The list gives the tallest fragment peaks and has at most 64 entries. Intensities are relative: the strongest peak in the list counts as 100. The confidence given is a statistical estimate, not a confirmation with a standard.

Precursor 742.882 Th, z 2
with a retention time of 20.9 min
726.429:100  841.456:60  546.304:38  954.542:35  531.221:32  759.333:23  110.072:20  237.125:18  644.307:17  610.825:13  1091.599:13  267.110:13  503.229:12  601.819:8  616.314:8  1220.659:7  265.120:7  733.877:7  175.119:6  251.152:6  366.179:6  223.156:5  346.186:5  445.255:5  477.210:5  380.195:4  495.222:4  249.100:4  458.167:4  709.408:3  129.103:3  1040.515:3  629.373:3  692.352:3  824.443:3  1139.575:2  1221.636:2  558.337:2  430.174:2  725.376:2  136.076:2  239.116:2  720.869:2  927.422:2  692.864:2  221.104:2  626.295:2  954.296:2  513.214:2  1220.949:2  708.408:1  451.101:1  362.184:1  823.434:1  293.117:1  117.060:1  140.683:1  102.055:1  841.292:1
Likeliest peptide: TYEHIDPALVGNR
P(correct): 99%
Lower-ranked matches: n/a
PTMs: none | Chemical formula: C65H101N19O21 | Calculated mass: 1483.7419 Da | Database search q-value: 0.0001 | Precursor neutral mass: 1483.749 Da | Order taken from the database: G11-N12
Explained peaks: 175.12 y(1) +R, 346.19 y(3) +GN, 445.26 y(4) +V, 558.34 y(5) +L, 629.37 y(6) +A, 726.43 y(7) +P, 841.46 y(8) +D, 954.54 y(9) +I, 1091.60 y(10) +H, 546.30 y(10) 2+, 610.83 y(11) 2+ +E, 692.35 y(12) 2+ +Y, 265.12 b(2) +TY, 531.22 b(4) +EH, 644.31 b(5) +I, 759.33 b(6) +D, 927.42 b(8) +PA, 1040.52 b(9) +L, 1139.58 b(10) +V, 709.41 y(7)-NH3, 601.82 y(11)-H2O 2+, 513.21 b(4)-H2O, 626.30 b(5)-H2O, 237.13 a(2), 503.23 a(4), 616.31 a(5), 733.88 prec-H2O 2+, 223.16 internal HI-CO, 239.12 internal EH-CO, 249.10 internal EH-H2O, 251.15 internal HI, 267.11 internal EH, 362.18 internal EHI-H2O, 366.18 internal HID, 380.20 internal EHI, 430.17 internal YEH, 495.22 internal EHID, 102.06 immonium E, 110.07 immonium H, 136.08 immonium Y

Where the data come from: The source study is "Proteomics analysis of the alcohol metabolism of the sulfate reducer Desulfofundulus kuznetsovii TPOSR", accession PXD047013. The biological material was derived from Desulfofundulus sp. TPOSR. Sample details: strain: TPOSR (DSM 110707); genome: GCF_011393055.1; material: cells; treatment: lactate (20 mM) as electron donor; time: mid-exponential phase. Cleavage enzyme: trypsin. Acquired on Orbitrap Exploris 480 with HCD.